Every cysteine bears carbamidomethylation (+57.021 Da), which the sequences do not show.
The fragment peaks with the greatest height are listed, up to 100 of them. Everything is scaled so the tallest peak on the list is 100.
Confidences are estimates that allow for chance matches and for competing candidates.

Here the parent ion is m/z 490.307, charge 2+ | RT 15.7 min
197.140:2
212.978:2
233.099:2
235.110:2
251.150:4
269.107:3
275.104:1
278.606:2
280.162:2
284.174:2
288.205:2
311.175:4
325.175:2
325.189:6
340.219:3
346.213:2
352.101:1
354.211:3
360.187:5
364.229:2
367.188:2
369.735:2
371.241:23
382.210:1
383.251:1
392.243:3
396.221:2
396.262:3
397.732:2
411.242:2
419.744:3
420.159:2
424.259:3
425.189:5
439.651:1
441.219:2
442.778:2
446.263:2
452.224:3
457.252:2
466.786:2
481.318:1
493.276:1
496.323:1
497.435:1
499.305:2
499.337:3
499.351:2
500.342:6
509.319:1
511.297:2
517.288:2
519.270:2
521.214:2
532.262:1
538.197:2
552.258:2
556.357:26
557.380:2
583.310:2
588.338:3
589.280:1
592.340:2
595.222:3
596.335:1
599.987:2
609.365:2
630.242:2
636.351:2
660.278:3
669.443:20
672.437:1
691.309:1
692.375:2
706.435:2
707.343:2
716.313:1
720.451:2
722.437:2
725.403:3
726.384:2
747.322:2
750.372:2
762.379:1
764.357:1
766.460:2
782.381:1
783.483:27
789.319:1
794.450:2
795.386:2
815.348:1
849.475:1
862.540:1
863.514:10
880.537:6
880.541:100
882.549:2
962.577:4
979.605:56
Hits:
1. VPNLGKPVR - almost certain
Modified residues: none
Calculated monoisotopic mass: 978.5974 Da
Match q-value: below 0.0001
Identified fragments:
b3: 311.175
int PNL: 325.189
y3-NH3: 354.211
y3: 371.241
int PNLG: 382.210
y7 2+: 392.243
a4: 396.262
b4: 424.259
y4: 499.337
y5: 556.357
b6-NH3: 592.340
b6: 609.365
y6: 669.443
b7: 706.435
y7-NH3: 766.460
y7: 783.483
y8-NH3: 863.514
y8: 880.537
precursor: 979.605

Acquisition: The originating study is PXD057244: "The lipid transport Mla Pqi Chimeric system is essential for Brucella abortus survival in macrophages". The sample was taken from Brucella abortus. Cells lysed with DDM buffer and sonicated; avidin blocking; MpcA-StrepTag affinity purification on MagStrep XT beads; FASP tryptic digestion; LC-MS/MS on a timsTOF Pro. The peptides result from digestion with trypsin. Acquired on timsTOF Pro.